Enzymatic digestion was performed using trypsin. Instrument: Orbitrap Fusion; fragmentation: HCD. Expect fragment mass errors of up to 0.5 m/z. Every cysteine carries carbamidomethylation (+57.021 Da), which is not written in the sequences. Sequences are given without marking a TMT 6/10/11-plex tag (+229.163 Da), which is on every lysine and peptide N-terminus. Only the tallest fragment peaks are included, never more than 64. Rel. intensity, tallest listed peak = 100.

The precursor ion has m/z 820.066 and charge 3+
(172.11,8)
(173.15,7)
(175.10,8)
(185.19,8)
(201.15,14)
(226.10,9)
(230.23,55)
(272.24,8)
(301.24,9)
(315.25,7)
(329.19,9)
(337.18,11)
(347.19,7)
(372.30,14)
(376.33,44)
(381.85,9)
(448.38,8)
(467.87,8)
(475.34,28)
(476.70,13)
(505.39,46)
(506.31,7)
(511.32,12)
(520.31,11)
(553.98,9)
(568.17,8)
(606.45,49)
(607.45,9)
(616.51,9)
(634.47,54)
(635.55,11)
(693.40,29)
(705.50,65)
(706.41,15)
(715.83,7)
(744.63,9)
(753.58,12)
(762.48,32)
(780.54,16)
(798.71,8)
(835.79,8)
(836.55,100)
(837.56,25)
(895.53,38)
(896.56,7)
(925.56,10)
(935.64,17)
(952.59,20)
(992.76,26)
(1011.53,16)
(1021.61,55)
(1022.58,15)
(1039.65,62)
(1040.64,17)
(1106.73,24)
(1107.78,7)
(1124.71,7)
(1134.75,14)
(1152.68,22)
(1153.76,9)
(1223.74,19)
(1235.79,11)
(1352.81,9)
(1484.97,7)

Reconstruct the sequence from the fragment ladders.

The precursor has m/z 820.066 and charge 3+, which gives a neutral mass of 2457.176 Da.

Starting from water plus a proton (19.018), the y series reads from the C-terminus:
y2 505.39: +486.37 = possibly E + K(+229.16) (order not shown)
y3 634.47: +129.08 = E
y4 705.50: +71.03 = A
y5 836.55: +131.05 = M
y6 935.64: +99.09 = V
y8 1106.73: +171.09 = possibly G + N (order not shown)
y9 1235.79: +129.06 = E
Interval from the last y ion to the full peptide (MH+): 1222.39 = a gap of unknown composition

b ladder as read from the N-terminus, with a proton (1.007) as the base:
b(n) 475.34: +474.33 = possibly M + N, after taking off the terminal +229.16 (order not shown)
b(n) 606.45: +131.11 = M
b(n) 693.40: +86.95 = S
b(n) 780.54: +87.14 = S
b(n) 895.53: +114.99 = D
b(n) 952.59: +57.06 = G
b(n) 1039.65: +87.06 = S
b(n) 1152.68: +113.03 = L/I
b(n) 1223.74: +71.06 = A
b(n) 1352.81: +129.07 = E

Partial sequence: [gap 474.33]MSSDGSLAE[gap 171.09]VMAE[gap 486.37]. Leu and Ile weigh the same, so both are written L.

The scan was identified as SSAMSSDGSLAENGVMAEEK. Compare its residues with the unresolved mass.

- (tmt)-SSA: calculated 474.264, observed 474.33
- NG: calculated 171.064, observed 171.09
- EK(tmt): calculated 486.300, observed 486.37
Total: 2457.177 Da calculated, 2457.176 Da from the precursor.

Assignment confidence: secure, 99%
Fragment assignments:
m/z 836.55: y_5
m/z 705.50: y_4
m/z 1039.65: b_9
m/z 1021.61: b_9-H2O
m/z 634.47: y_3
m/z 606.45: b_4
m/z 505.39: y_2
m/z 376.33: y_1 or a_2
m/z 895.53: b_7
m/z 762.48: b_14++ or b_6-H2O
m/z 693.40: b_5
m/z 475.34: b_3
m/z 992.76: y_17++ or y_7
m/z 837.56: y_5 13C
m/z 1106.73: y_8
m/z 1152.68: b_10
m/z 952.59: b_8
m/z 1223.74: b_11
m/z 935.64: y_6
m/z 1040.64: b_9 13C
m/z 780.54: b_6
m/z 706.41: y_4 13C
m/z 1022.58: b_9-H2O 13C
m/z 753.58: b_14-H2O++
m/z 635.55: y_3 13C
m/z 1235.79: y_9
m/z 553.98: y_8++
m/z 607.45: b_4 13C
m/z 616.51: y_3-H2O
m/z 1153.76: b_10 13C
m/z 1352.81: b_12
m/z 448.38: b_7++
m/z 568.17: b_10-H2O++
m/z 896.56: b_7 13C
m/z 1124.71: a_10
m/z 506.31: y_2 13C
m/z 1107.78: y_8 13C